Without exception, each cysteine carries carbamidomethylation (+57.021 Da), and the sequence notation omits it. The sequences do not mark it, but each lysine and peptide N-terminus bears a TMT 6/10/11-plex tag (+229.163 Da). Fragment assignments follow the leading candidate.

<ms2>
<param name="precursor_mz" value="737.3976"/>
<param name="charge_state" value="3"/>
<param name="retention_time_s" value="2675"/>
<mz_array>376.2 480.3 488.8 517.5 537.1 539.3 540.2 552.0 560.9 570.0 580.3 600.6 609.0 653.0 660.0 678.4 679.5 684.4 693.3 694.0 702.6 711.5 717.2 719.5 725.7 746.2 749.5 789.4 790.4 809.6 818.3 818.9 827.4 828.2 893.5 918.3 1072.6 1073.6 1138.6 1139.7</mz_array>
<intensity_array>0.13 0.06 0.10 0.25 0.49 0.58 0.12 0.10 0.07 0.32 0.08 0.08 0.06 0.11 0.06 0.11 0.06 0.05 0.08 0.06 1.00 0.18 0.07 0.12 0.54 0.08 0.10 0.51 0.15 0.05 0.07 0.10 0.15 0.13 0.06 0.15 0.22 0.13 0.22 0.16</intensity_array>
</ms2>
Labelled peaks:
539.3 y2
789.4 y4
537.1 y7^2
570.0 b10^2
517.5 b9-H2O^2
1072.6 y7
1138.6 b10
711.5 b13^2
1139.7 b10+i
827.4 b15-H2O^2
918.3 b16^2
790.4 y4+i
1073.6 y7+i
376.2 y1
540.2 y2+i
653.0 b12-H2O^2
678.4 b4
749.5 b5
580.3 y8^2
560.9 b10-H2O^2
893.5 b7
609.0 y9^2
679.5 b4+i
480.3 b2
694.0 y11-H2O^2
684.4 y3-H2O
Interpretation: SYVVAGSTGSPSVSYYK, 0.99
PTMs: only the fixed ones | Error: +1.7 ppm | Bond coverage: 10 of 16 | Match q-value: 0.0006 | Precursor neutral mass: 2209.171 Da | Order not shown by the fragments: S1-Y2, G6-S7, P11-V13, S14-Y15

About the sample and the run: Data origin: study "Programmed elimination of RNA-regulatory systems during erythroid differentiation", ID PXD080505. The study covers Homo sapiens and Mus musculus. Sample conditions: material: sorted blood reticulocytes; method: TMT multiplexed, SPS-MS3 with FAIMS; fraction: BPRP fraction 12. The protease used was trypsin. Fragmented by CID. MS2 resolution: low (0.5 m/z tolerance).